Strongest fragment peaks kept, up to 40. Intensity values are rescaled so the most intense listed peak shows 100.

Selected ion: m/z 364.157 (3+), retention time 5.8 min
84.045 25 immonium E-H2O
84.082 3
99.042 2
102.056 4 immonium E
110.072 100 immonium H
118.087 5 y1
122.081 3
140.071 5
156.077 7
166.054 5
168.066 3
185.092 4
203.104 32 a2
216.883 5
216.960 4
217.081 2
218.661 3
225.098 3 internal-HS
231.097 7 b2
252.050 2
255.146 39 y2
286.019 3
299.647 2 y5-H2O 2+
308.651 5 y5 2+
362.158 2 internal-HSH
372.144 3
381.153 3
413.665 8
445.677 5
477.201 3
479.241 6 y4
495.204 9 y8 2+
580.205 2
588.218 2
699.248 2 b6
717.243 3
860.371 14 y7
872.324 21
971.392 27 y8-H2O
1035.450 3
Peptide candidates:
1. TEDEHSHHV: very high
Modifications: none
Matched intensity: 73%
Cleavages seen: 7 of 8
Protein: Tetratricopeptide repeat protein 5 (TTC5, Q8N0Z6)
Location: 153-161
Precursor neutral mass: 1089.449 Da
Order not shown by the fragments: D3-E4

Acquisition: The sample originates from Homo sapiens. Conditions of this sample: extract: MHC class I immunoprecipitated peptides. No protease step here; the peptides were measured undigested. Spectra from orbitrap.